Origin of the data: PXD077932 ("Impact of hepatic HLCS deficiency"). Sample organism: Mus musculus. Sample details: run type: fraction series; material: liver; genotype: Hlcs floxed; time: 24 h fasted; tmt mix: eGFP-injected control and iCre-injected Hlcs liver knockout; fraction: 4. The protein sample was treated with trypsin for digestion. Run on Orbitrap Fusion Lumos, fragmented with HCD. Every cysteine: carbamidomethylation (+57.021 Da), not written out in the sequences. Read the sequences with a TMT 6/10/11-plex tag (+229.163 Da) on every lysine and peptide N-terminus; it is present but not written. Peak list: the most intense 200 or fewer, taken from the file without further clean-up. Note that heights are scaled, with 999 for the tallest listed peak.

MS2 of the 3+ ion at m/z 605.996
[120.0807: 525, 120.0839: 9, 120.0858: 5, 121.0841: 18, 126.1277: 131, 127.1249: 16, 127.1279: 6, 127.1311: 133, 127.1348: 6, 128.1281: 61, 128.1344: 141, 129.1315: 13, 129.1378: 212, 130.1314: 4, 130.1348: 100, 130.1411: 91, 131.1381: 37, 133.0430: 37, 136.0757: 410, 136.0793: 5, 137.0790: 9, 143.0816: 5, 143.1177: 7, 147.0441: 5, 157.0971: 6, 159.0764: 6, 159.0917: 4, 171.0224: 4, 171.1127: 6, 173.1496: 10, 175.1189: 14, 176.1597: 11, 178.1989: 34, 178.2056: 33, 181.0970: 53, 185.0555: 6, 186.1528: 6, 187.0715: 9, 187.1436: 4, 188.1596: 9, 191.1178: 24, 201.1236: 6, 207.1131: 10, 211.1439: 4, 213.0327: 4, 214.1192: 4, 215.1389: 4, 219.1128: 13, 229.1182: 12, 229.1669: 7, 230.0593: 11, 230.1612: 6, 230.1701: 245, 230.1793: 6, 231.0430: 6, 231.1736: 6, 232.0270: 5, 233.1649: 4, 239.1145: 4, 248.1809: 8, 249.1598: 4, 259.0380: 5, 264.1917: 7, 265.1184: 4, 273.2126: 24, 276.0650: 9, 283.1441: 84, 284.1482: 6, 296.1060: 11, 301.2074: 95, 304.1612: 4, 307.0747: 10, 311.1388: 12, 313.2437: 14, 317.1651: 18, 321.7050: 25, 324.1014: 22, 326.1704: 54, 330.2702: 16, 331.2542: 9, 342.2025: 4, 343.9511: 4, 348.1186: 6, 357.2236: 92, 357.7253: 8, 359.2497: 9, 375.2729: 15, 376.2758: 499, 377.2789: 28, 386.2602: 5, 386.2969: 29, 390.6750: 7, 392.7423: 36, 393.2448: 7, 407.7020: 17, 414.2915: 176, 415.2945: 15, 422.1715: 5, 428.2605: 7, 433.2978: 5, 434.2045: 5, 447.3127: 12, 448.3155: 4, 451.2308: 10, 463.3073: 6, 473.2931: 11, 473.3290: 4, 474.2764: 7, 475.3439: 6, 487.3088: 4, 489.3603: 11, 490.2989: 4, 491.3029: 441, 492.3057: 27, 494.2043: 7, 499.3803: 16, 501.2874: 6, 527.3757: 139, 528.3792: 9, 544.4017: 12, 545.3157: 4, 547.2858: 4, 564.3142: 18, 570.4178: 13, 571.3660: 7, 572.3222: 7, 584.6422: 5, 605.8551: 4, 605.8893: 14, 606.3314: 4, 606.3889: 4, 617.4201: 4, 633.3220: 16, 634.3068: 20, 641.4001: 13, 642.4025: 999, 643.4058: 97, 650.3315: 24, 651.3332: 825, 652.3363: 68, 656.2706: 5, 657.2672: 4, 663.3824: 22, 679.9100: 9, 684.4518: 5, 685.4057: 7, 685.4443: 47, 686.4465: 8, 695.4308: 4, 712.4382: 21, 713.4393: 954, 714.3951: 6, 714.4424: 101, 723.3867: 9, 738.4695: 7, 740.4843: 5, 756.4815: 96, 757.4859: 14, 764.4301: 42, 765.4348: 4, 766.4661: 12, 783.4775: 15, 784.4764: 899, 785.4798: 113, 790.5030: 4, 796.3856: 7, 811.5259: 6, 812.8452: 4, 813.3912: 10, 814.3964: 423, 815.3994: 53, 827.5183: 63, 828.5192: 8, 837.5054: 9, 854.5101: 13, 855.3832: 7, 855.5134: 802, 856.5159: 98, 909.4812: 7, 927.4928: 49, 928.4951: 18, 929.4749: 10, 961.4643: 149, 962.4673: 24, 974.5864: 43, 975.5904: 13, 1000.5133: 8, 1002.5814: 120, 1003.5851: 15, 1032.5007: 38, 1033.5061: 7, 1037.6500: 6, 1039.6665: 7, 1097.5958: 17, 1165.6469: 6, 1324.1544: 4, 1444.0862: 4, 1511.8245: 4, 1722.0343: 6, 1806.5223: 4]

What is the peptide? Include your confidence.
ALLDAAAFYCDK (firm)

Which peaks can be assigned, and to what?
b4 at 642.4025, b5 at 713.4393, b6 at 784.4764, y3 at 651.3332, b7 at 855.5134, F immonium at 120.0807, y1 at 376.2758, y2 at 491.3029, y4 at 814.3964, Y immonium at 136.0757, intact tag at 230.1701, tag reporter at 129.1378, b2 at 414.2915, y5 at 961.4643, tag reporter at 128.1344, b3 at 527.3757, tag reporter at 127.1311, tag reporter at 126.1277, b8 at 1002.5814, b6 M+1 at 785.4798, b5 M+1 at 714.4424, tag reporter at 130.1348, b7 M+1 at 856.5159, b4 M+1 at 643.4058, a6 at 756.4815, b1 at 301.2074, tag reporter at 130.1411, internal FY-CO at 283.1441, y3 M+1 at 652.3363, a7 at 827.5183, tag reporter at 128.1281, y3 2+ at 326.1704, y4 M+1 at 815.3994, a5 at 685.4443, a8 at 974.5864, y6 at 1032.5007, C(cam) immonium at 133.0430, tag reporter at 131.1381, a2 at 386.2969, y1 M+1 at 377.2789, y2 M+1 at 492.3057, internal AF-CO at 191.1178, y5 M+1 at 962.4673, a1 at 273.2126, internal YC at 324.1014, y3-NH3 at 634.3068, F immonium M+1 at 121.0841, y3-H2O 2+ at 317.1651, y4 2+ at 407.7020, a3 at 499.3803, y3-H2O at 633.3220, tag reporter at 127.1249, b8 M+1 at 1003.5851, b2 M+1 at 415.2945, a6 M+1 at 757.4859, a8 M+1 at 975.5904, internal AF at 219.1128, tag reporter at 129.1315, b6-H2O at 766.4661, internal FY at 311.1388, internal LD at 229.1182, internal YC-CO at 296.1060, y2-H2O at 473.2931, y1-NH3 at 359.2497, b7-H2O at 837.5054, internal CD at 276.0650, internal DA at 187.0715, b3 M+1 at 528.3792, Y immonium M+1 at 137.0790, a7 M+1 at 828.5192, a5 M+1 at 686.4465, y4-H2O at 796.3856, y6 M+1 at 1033.5061, y2-NH3 at 474.2764, b9 at 1165.6469, internal FY-CO M+1 at 284.1482, internal DA-CO at 159.0764, tag reporter at 127.1279, intact tag M+1 at 231.1736, internal LD-CO at 201.1236, tag reporter at 127.1348, internal AA at 143.0816, tag reporter at 130.1314, internal AAA at 214.1192, internal LLD at 342.2025, b5-H2O at 695.4308

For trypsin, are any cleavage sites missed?
Count: 0.

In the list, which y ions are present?
y1, y2, y3, y4, y5 and y6.